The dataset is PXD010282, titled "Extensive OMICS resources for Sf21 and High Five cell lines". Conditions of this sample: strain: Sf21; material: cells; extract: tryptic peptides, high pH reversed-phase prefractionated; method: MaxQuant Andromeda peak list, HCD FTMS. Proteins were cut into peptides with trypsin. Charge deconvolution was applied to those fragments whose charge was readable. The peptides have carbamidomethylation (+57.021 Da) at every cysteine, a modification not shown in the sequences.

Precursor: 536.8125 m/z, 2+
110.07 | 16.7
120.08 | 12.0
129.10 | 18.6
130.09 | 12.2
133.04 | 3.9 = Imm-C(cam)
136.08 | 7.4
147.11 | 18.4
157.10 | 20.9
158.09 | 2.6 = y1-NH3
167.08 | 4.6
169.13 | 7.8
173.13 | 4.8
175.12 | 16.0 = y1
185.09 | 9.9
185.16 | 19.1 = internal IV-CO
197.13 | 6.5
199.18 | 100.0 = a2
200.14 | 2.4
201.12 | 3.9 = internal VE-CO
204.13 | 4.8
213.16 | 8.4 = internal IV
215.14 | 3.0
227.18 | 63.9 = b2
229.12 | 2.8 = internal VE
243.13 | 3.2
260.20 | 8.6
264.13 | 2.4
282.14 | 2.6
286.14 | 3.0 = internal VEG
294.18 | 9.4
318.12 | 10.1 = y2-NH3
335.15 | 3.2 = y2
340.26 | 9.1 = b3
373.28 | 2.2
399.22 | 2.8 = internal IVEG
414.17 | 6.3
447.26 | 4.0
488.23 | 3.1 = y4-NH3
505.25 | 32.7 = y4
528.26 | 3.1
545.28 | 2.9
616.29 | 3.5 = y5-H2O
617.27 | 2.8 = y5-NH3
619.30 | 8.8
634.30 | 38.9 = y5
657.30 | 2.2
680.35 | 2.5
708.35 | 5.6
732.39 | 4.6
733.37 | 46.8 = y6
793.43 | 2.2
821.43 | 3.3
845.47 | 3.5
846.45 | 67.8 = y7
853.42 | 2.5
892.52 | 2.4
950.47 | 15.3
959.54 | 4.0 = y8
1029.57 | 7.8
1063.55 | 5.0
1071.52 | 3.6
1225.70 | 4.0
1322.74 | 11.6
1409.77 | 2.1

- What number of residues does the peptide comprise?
  Number of residues: 9.

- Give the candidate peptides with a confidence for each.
  LIIVEGLCR [secure]